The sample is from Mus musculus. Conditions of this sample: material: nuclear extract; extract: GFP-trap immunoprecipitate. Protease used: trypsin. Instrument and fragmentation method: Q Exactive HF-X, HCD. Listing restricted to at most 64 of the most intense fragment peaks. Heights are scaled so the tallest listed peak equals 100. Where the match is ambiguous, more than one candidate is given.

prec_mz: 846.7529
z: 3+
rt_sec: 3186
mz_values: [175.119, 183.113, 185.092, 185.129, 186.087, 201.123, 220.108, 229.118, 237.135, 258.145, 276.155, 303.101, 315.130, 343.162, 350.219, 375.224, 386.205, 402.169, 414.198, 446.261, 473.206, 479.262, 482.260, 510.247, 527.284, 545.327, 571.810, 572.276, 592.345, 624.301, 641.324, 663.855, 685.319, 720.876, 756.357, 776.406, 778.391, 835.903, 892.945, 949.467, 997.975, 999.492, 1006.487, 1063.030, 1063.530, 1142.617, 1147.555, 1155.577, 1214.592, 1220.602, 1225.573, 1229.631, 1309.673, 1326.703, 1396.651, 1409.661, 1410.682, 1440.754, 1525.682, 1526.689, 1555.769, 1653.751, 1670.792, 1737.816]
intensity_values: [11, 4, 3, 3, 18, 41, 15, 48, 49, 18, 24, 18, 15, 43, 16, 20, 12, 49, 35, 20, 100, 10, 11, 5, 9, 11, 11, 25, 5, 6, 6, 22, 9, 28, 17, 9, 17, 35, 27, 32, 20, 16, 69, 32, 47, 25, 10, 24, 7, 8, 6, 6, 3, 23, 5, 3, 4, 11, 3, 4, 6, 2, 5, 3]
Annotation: 276.155 = y2; 1142.617 = y10; 571.810 = y10 2+; 1326.703 = y12; 663.855 = y12 2+; 1440.754 = y13; 720.876 = y13 2+; 1555.769 = y14; 778.391 = y14 2+; 1670.792 = y15; 835.903 = y15 2+; 949.467 = y17 2+; 1006.487 = y18 2+; 1063.030 = y19 2+; 1155.577 = y21 2+; 229.118 = b2; 343.162 = b3; 414.198 = b4; 527.284 = b5; 641.324 = b6; 258.145 = y2-H2O; 1309.673 = y12-NH3; 997.975 = y18-NH3 2+; 624.301 = b6-NH3; 201.123 = a2; 386.205 = a4; 185.092 = internal PS; 185.129 = internal AL; 186.087 = internal NA; 315.130 = internal ENA; 1063.530 = y19 2+ iso1
Candidate peptides:
- VENALNNLDDNPSPGDRQSLLEK: firm, 99%
Modified residues: none
Formula: C105H172N32O41
Monoisotopic mass: 2537.2358 Da
Error: +0.4 ppm
Share of listed intensity explained: 58%
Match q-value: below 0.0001
Measured neutral mass: 2537.237 Da
Order not fixed by the main ion series: V1-E2, N7-L8, P12-S13, P14-L21, E22-K23